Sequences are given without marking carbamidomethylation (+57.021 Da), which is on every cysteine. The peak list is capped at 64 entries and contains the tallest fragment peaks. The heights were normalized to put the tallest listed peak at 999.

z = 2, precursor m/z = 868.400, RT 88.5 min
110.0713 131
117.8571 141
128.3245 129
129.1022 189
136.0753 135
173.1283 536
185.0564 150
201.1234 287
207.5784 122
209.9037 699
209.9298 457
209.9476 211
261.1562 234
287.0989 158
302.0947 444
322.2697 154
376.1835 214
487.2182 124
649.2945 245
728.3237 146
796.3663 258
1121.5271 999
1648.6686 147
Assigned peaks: y2 at 261.16; y3 at 376.18; y5 at 649.29; y6 at 796.37; y9 at 1121.53; b2 at 201.12; b6 at 487.22; y1-H2O at 129.10; a2 at 173.13; int(GGGD) at 287.10
Peptide: SLGGGDQPDIFSWDNK, probable
Elemental formula: C76H110N20O27
Bonds covered: 7 of 15
Observed mass: 1734.785 Da
Stretches of unproven order: S1-L2, G3-D6, P8-I10, S12-W13, N15-K16

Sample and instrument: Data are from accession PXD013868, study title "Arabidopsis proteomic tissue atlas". Organism(s): Arabidopsis thaliana. Conditions of this sample: strain: Columbia-0; genotype: wild type. The digest was prepared with trypsin. Which instrument and fragmentation? Q Exactive HF and HCD.